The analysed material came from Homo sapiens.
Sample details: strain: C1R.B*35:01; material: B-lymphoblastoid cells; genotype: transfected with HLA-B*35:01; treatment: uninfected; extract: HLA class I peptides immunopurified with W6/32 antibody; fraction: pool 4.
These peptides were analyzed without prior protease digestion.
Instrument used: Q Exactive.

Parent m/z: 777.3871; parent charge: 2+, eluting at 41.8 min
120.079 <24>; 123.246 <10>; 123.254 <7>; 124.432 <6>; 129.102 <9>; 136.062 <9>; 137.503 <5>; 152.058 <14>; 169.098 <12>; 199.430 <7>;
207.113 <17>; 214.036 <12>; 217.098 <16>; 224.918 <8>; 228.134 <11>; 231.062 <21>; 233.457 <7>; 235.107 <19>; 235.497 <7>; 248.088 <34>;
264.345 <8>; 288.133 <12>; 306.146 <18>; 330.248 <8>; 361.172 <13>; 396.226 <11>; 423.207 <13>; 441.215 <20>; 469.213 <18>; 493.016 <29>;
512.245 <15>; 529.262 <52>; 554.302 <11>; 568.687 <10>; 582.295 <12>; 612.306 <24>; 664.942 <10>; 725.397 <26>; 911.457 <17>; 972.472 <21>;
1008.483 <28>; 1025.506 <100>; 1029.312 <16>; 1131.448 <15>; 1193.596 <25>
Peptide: FSAYIKNSNPALND
How sure: very high, 99%
PTMs: none | Molecular formula: C69H104N18O23 | Theoretical neutral mass: 1552.7522 Da | Precursor error: +4.8 ppm | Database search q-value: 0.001 | Protein: Chloride intracellular channel protein 1 (CLIC1, O00299) | Residues: 114-127 | Species: Homo sapiens | Measured neutral mass: 1552.760 Da | Residues whose order the peaks leave open: F1-S2, K6-S8, P10-A11, N13-D14
Peaks accounted for:
y2 248.088
y3 361.172
y5 529.262
y9 972.472
b2 235.107
b3 306.146
b4 469.213
b5 582.295
b8 911.457
b9 1025.506
b11 1193.596
y2-NH3 231.062
y5-NH3 512.245
b2-H2O 217.098
b3-H2O 288.133
b9-NH3 1008.483
a2 207.113
a4 441.215
a5 554.302
PA internal 169.098
LN internal 228.134
NPAL internal 396.226
Imm-F 120.079